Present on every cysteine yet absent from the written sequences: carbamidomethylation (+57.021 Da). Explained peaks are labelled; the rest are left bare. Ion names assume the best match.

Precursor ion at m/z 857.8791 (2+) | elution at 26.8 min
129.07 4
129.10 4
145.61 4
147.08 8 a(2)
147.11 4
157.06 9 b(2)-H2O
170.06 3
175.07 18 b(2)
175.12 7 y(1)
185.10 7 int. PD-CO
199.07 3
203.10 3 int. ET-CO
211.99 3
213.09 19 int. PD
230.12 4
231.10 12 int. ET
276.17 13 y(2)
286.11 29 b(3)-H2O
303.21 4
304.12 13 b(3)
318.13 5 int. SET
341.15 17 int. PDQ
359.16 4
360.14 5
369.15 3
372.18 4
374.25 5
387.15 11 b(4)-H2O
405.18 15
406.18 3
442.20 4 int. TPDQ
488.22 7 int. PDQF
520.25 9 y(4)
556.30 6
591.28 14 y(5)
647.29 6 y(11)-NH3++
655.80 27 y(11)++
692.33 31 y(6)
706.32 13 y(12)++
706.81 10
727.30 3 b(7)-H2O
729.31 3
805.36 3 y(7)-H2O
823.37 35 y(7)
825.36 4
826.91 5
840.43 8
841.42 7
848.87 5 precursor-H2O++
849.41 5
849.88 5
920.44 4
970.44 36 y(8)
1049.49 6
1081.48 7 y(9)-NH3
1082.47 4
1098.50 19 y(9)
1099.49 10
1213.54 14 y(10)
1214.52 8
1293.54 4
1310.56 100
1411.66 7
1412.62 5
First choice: SSETPDQFMTADETR (firm)
PTMs: none
Elemental formula: C69H107N19O30S
Calculated monoisotopic mass: 1713.7152 Da
Precursor mass error: +16.6 ppm
Cleavages seen: 12 of 14
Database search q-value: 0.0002
Protein: CD44 antigen (CD44, P16070)
Location: 717-731
Protein's organism: Homo sapiens
Neutral mass: 1713.744 Da

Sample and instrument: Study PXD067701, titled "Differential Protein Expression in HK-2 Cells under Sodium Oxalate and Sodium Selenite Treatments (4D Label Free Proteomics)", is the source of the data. The origin of the sample is Homo sapiens. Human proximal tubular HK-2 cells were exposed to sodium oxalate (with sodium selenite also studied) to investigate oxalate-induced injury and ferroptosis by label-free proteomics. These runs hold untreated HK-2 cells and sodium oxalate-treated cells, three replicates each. Sample conditions: strain: HK-2; material: cells; treatment: sodium oxalate. Protein cleavage by trypsin. These are HCD spectra acquired on Q Exactive.